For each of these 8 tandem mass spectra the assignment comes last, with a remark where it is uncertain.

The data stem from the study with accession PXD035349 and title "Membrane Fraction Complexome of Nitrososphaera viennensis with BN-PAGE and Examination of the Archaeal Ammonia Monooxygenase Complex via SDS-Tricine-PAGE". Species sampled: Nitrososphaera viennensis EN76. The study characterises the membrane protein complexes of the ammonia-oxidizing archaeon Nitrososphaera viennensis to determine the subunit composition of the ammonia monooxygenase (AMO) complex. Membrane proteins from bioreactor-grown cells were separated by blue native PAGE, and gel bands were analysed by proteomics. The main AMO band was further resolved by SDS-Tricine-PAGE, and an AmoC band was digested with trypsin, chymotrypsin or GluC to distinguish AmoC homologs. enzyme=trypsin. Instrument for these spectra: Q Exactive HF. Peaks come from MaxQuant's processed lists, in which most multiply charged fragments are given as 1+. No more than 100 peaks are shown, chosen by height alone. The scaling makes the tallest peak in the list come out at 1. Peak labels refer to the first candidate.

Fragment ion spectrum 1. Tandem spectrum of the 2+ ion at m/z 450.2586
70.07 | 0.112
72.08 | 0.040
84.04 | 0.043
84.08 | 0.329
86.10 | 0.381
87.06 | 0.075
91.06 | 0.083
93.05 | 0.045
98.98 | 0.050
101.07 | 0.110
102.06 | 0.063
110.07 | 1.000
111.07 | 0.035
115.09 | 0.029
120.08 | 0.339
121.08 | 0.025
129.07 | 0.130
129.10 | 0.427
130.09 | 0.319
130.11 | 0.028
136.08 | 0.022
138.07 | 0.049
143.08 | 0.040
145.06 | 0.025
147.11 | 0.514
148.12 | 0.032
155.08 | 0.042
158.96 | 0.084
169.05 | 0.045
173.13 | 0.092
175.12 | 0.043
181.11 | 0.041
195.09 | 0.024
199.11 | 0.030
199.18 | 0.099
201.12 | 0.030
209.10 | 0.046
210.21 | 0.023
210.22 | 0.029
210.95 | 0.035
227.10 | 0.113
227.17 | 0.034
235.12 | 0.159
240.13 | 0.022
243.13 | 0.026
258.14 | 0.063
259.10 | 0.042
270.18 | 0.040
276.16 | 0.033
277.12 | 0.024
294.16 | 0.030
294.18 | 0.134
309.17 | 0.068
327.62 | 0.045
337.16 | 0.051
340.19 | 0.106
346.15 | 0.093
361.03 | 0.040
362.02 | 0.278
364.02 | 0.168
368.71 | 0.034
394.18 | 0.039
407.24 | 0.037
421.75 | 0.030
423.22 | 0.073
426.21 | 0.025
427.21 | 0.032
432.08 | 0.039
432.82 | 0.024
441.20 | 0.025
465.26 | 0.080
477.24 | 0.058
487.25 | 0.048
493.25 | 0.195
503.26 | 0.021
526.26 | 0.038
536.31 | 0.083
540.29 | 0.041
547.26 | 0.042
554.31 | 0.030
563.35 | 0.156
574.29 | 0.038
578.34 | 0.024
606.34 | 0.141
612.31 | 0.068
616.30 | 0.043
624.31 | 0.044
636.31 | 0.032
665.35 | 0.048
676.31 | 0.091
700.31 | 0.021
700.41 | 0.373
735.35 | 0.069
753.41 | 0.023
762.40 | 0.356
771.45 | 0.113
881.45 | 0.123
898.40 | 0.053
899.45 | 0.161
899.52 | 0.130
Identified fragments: 110.07: imm. H | 147.11: y_1 | 129.10: y_1-H2O | 86.10: imm. L/I | 700.41: y_6 | 120.08: imm. F | 84.08: imm. K-NH3 | 130.09: y_1-NH3 | 493.25: b_6 | 563.35: y_5 | 606.34: b_7 | 294.18: y_2 | 129.07: b_2 | 771.45: y_7 | 101.07: a_2 | 465.26: a_6 | 309.17: a_4 | 337.16: b_4 | 209.10: int. AH | 181.11: int. AH-CO | 270.18: int. GVI | 143.08: int. AA | 72.08: imm. V | 394.18: b_5 | 407.24: int. HGVI | 111.07: imm. H isotope | 148.12: y_1 isotope | 421.75: y_8++ | 294.16: int. HGV | 115.09: int. AA-CO | 130.11: y_1-H2O isotope | 121.08: imm. F isotope | 195.09: int. HG | 578.34: a_7 | 753.41: b_8
Peptide call: GAAHGVIFK
Certainty: confident, 99%
Modifications: none
Elemental formula: C42H66N12O10
Monoisotopic mass: 898.5025 Da
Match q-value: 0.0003

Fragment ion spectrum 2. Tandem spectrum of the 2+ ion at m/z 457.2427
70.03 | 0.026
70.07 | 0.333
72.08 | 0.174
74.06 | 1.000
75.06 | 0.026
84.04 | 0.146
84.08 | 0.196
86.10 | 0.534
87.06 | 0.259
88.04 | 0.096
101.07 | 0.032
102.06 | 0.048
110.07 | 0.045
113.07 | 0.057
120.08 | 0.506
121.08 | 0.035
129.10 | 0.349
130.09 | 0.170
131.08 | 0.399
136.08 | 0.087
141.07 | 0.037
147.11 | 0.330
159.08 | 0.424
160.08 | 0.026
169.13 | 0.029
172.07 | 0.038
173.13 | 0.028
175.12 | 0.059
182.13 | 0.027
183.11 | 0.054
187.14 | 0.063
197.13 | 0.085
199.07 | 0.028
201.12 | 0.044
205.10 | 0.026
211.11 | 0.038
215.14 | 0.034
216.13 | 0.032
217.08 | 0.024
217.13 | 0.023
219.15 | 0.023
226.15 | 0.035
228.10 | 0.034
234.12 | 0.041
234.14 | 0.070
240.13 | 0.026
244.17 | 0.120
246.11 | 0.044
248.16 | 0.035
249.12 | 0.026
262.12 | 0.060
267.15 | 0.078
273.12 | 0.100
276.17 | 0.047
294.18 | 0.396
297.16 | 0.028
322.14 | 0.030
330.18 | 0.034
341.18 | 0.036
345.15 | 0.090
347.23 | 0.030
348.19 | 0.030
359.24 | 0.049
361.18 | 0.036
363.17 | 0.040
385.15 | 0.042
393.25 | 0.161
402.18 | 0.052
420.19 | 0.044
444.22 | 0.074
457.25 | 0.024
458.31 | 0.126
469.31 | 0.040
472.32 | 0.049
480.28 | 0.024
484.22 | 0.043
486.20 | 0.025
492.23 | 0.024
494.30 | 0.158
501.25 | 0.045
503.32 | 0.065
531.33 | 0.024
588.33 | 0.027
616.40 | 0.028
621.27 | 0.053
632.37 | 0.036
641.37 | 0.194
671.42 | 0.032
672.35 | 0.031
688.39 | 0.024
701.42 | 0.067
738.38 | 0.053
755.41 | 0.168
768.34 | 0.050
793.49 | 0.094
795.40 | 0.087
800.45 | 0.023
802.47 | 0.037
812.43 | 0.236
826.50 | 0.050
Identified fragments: 74.06: a_1 | 120.08: imm. F | 159.08: b_2 | 131.08: a_2 | 294.18: y_2 | 129.10: y_1-H2O | 147.11: y_1 | 87.06: imm. N | 812.43: y_7 | 84.08: imm. K-NH3 | 641.37: y_5 | 72.08: imm. V | 130.09: y_1-NH3 | 755.41: y_6 | 393.25: y_3 | 494.30: y_4 | 273.12: b_3 | 345.15: int. NFT-H2O | 795.40: y_7-NH3 | 262.12: int. NF | 183.11: int. TV-H2O | 738.38: y_6-NH3 | 402.18: b_4-H2O | 276.17: y_2-H2O | 420.19: b_4 | 201.12: int. TV | 234.12: int. NF-CO | 363.17: int. NFT | 172.07: int. GN | 141.07: b_2-H2O | 121.08: imm. F isotope | 330.18: int. FTV-H2O | 348.19: int. FTV | 173.13: int. TV-CO | 75.06: a_1 isotope | 160.08: b_2 isotope | 249.12: int. FT
Peptide call: TGNFTVFK
Certainty: confident, 99%
Modifications: none
Elemental formula: C43H64N10O12
Monoisotopic mass: 912.4705 Da
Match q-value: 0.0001

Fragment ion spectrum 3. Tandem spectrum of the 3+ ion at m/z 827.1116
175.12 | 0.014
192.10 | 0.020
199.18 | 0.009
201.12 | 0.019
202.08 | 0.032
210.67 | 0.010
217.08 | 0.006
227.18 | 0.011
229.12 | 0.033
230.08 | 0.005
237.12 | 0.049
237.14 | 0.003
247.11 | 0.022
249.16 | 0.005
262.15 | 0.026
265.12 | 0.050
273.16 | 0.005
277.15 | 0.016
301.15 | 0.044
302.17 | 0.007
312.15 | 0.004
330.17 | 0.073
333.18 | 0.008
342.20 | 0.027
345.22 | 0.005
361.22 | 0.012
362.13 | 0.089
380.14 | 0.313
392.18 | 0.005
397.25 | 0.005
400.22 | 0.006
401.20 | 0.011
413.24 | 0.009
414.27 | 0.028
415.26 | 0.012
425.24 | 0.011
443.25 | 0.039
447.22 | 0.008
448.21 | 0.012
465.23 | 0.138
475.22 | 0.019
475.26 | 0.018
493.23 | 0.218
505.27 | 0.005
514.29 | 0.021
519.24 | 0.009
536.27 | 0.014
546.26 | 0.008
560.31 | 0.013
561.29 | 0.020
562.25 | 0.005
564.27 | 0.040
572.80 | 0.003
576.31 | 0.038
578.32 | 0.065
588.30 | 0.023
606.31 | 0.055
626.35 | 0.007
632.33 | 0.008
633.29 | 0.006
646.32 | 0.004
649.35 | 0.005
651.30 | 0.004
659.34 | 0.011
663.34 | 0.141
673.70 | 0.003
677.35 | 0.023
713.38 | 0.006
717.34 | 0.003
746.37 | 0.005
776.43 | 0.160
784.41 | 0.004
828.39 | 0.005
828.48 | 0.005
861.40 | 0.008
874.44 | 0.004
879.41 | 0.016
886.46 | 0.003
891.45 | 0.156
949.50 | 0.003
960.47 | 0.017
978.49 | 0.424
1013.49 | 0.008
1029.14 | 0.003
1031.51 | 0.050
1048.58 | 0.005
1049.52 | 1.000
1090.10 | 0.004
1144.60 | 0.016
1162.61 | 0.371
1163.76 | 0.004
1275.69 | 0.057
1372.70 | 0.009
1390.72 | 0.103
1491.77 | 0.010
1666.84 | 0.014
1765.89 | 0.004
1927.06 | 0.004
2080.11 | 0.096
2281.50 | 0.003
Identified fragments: 2080.11: y_20 | 301.15: b_3 | 202.08: b_2 | 414.27: y_4 | 626.35: y_6 | 400.22: b_4 | 713.38: y_7 | 397.25: y_4-NH3 | 273.16: a_3 | 1090.10: y_21++ | 784.41: y_8
Peptide call: SNVVPVLRPGEEAVFTASPDPAVK
Certainty: possible, 60%

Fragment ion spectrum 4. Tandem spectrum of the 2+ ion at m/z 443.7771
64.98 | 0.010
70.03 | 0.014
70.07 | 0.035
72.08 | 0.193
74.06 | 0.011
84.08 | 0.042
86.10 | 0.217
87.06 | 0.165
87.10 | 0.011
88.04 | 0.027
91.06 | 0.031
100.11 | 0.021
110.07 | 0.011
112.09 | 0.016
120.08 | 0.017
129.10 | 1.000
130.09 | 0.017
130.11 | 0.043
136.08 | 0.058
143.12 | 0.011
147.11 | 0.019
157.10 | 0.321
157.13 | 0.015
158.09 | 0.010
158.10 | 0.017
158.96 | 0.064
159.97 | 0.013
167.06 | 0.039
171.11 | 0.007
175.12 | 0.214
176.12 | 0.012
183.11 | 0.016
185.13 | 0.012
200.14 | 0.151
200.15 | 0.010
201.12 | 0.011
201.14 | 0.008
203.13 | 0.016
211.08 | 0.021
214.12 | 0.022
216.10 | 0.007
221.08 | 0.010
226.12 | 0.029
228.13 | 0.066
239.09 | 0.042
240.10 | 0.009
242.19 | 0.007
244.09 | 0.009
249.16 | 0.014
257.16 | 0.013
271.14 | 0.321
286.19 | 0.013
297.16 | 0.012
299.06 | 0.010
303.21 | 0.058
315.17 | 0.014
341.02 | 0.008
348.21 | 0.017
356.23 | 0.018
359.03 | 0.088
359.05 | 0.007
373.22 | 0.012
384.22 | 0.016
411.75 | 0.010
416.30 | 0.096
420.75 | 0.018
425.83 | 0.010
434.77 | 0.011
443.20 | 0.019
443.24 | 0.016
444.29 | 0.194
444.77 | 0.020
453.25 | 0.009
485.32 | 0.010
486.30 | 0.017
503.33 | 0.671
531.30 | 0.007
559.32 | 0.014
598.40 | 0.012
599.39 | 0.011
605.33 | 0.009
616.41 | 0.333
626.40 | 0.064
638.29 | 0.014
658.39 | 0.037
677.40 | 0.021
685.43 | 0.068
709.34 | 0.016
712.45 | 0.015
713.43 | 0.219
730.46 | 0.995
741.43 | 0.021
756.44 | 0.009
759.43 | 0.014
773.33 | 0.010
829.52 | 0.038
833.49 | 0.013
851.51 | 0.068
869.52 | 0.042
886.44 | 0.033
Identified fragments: 129.10: a_2 | 730.46: y_6 | 503.33: y_4 | 616.41: y_5 | 157.10: b_2 | 271.14: b_3 | 713.43: y_6-NH3 | 86.10: imm. L/I | 175.12: y_1 | 72.08: imm. V | 87.06: imm. N | 200.14: int. NL-CO | 416.30: y_3 | 228.13: int. NL | 303.21: y_2 | 130.11: a_2 isotope | 84.08: imm. K-NH3 | 829.52: y_7 | 214.12: int. VN | 356.23: a_4 | 158.10: b_2 isotope | 486.30: y_4-NH3 | 112.09: imm. R-NH3 | 384.22: b_4 | 183.11: int. LS-H2O | 315.17: int. NLS | 286.19: y_2-NH3 | 297.16: int. NLS-H2O | 176.12: y_1 isotope | 598.40: y_5-H2O | 201.12: int. LS | 434.77: parent-H2O++ | 599.39: y_5-NH3 | 87.10: imm. L/I isotope | 485.32: y_4-H2O | 158.09: y_1-NH3 | 453.25: b_5-H2O | 201.14: int. NL-CO isotope | 242.19: int. IK
Peptide call: GVNLSIKR
Certainty: confident, 99%
Modifications: none
Elemental formula: C38H71N13O11
Monoisotopic mass: 885.5396 Da
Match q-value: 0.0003

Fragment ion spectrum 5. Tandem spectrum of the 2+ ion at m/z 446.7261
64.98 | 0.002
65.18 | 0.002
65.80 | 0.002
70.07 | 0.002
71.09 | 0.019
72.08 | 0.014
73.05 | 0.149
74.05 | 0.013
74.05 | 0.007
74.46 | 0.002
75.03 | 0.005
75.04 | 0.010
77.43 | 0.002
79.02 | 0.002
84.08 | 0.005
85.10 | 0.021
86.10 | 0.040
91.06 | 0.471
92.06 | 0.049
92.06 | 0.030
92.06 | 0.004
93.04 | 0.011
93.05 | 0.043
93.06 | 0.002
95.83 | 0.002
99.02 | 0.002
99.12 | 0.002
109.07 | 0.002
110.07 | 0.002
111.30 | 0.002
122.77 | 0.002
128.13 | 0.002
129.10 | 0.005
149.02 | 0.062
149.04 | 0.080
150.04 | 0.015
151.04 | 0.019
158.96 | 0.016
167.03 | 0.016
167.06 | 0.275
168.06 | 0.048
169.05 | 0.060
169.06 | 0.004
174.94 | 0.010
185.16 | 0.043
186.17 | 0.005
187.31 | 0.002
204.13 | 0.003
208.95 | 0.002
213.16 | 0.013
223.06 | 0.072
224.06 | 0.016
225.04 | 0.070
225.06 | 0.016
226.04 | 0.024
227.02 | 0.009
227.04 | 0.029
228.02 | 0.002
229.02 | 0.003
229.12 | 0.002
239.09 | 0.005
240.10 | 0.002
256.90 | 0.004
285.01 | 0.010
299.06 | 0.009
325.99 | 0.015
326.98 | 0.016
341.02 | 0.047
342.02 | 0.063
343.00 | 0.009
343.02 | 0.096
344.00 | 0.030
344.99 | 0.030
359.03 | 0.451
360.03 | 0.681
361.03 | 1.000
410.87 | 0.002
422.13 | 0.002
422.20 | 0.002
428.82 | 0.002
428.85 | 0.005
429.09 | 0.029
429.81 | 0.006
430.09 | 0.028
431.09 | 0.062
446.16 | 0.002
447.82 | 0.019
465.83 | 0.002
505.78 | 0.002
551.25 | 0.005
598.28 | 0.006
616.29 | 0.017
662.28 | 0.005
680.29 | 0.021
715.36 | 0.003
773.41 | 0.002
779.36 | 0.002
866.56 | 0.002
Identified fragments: 185.16: a_2 | 86.10: imm. L/I | 680.29: y_6 | 616.29: y_6-CH4SO | 72.08: imm. V | 213.16: b_2 | 84.08: imm. K-NH3 | 186.17: a_2 isotope | 551.25: y_5 | 129.10: y_1-H2O | 662.28: y_6-H2O | 204.13: y_2 | 715.36: y_7-CH4SO | 779.36: y_7 | 422.20: y_4
Peptide call: LVEEAM[+15.9949]GK
Certainty: possible, 60%

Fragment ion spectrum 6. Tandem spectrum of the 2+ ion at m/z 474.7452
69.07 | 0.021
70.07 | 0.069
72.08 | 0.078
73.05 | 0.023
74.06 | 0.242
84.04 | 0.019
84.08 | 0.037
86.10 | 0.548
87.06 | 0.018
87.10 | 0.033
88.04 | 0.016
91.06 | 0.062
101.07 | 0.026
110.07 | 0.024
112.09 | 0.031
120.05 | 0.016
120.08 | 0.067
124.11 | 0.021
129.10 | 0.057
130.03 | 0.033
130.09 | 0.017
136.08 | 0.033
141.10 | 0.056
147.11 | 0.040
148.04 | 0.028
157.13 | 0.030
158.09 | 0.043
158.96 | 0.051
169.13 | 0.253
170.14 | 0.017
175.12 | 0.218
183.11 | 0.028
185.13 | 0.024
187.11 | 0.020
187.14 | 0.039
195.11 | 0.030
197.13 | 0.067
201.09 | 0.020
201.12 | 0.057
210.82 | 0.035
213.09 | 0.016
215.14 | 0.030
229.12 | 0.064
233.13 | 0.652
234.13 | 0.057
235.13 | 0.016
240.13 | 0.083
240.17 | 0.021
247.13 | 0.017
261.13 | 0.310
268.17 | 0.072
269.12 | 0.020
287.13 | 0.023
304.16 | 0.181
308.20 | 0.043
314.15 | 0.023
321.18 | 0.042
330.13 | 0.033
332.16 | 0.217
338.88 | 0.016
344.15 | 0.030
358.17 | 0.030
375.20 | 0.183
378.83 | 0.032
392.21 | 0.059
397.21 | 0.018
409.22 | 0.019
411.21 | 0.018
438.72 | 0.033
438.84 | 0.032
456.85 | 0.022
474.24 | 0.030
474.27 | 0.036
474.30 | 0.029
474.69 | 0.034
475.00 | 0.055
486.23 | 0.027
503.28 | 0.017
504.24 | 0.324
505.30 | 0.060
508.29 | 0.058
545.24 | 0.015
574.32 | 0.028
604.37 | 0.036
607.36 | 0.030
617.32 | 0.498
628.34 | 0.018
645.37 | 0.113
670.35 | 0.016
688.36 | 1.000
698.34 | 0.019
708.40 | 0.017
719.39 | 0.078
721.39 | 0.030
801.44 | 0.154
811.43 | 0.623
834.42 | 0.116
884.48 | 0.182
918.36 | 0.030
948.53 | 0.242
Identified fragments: 688.36: y_6 | 233.13: a_2 | 86.10: imm. L/I | 617.32: y_5 | 504.24: y_4 | 261.13: b_2 | 175.12: y_1 | 332.16: b_3 | 375.20: y_3 | 304.16: y_2 | 801.44: y_7 | 268.17: b_3-CH4SO | 197.13: b_2-CH4SO | 234.13: a_2 isotope | 158.09: y_1-NH3 | 87.10: imm. L/I isotope | 330.13: int. EAE | 112.09: imm. R-NH3 | 358.17: y_3-NH3 | 157.13: int. LA-CO | 486.23: y_4-H2O | 185.13: int. LA | 287.13: y_2-NH3 | 314.15: b_3-H2O | 201.09: int. EA | 84.04: imm. E-H2O | 670.35: y_6-H2O | 120.05: a_1
Peptide call: M[+15.9949]LAIEAER
Certainty: confident, 99%
Modifications: oxidation on M1
Elemental formula: C39H69N11O14S
Monoisotopic mass: 947.4746 Da
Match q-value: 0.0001

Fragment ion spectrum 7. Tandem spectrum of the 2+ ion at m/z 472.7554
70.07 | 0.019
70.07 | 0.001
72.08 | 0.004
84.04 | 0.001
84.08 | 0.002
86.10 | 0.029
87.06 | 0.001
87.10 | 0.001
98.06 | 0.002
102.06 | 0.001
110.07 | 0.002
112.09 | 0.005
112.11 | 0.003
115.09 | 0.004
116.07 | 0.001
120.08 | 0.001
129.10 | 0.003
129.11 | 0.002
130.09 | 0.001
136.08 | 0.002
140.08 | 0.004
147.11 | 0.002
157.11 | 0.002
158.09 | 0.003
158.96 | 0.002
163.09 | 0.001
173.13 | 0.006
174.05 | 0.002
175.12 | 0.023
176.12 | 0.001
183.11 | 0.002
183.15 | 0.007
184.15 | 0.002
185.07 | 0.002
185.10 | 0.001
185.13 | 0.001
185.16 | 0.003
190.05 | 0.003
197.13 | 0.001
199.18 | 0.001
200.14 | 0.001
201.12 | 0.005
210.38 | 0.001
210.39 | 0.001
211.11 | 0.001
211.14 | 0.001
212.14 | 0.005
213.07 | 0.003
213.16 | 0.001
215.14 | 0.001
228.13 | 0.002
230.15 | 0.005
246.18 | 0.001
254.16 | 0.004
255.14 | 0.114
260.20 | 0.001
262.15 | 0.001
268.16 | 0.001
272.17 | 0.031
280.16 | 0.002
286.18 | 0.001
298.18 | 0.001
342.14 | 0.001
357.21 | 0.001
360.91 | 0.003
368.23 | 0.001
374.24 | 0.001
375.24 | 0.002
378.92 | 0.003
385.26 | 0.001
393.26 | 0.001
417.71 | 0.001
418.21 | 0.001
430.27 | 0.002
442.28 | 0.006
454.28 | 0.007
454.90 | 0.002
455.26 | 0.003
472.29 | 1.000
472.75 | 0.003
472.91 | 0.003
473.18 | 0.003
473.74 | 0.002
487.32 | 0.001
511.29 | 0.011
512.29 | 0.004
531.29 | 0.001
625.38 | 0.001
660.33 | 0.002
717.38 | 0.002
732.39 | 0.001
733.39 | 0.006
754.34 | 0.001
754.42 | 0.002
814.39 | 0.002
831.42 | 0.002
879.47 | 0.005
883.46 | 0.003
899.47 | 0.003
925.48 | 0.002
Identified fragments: 86.10: imm. L/I | 129.10: y_1-H2O | 831.42: y_7 | 147.11: y_1 | 717.38: y_6 | 84.08: imm. K-NH3 | 228.13: b_2 | 814.39: y_7-NH3 | 260.20: y_2 | 487.32: y_4 | 200.14: a_2 | 357.21: y_3-NH3 | 211.11: b_2-NH3 | 130.09: y_1-NH3 | 87.10: imm. L/I isotope | 374.24: y_3 | 87.06: imm. N
Peptide call: LNDDLNIK
Certainty: probable, 90%
Modifications: none
Elemental formula: C40H69N11O15
Monoisotopic mass: 943.4975 Da
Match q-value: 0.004

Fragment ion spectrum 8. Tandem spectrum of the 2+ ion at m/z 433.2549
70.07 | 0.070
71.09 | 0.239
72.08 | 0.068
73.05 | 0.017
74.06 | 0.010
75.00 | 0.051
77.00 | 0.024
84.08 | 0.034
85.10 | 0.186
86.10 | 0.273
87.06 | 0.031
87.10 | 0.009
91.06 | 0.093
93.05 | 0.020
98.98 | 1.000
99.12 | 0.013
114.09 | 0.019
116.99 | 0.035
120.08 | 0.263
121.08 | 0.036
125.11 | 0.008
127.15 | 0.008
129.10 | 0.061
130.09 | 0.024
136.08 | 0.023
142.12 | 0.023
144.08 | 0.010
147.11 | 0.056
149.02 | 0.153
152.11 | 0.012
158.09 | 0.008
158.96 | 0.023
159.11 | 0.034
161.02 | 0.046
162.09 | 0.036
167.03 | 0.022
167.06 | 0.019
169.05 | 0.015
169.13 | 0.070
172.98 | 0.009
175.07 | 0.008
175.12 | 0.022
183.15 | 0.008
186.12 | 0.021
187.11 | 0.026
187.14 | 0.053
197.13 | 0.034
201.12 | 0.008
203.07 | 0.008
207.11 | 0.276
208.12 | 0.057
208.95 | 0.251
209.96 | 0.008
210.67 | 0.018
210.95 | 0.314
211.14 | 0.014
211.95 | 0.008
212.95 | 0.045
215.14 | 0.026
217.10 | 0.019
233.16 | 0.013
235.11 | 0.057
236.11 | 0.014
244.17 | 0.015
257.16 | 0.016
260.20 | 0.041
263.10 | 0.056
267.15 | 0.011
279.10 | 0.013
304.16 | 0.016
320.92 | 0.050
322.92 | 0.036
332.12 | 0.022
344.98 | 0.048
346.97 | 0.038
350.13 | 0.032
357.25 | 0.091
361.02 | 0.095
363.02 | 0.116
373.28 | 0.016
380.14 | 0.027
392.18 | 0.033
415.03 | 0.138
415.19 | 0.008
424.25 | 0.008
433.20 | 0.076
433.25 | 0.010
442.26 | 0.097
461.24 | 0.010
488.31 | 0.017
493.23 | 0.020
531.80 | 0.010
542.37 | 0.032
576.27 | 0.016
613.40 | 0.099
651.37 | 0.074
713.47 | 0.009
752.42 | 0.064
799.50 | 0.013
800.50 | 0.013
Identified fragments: 86.10: imm. L/I | 651.37: y_5 | 752.42: y_6 | 129.10: y_1-H2O | 147.11: y_1 | 187.14: a_2 | 260.20: y_2 | 84.08: imm. K-NH3 | 197.13: b_2-H2O | 215.14: b_2 | 130.09: y_1-NH3 | 136.08: imm. Y | 493.23: b_4 | 488.31: y_4 | 373.28: y_3 | 74.06: imm. T | 433.25: parent++ | 87.10: imm. L/I isotope
Peptide call: LTYDLIK
Certainty: probable, 90%
Modifications: none
Elemental formula: C41H68N8O12
Monoisotopic mass: 864.4957 Da
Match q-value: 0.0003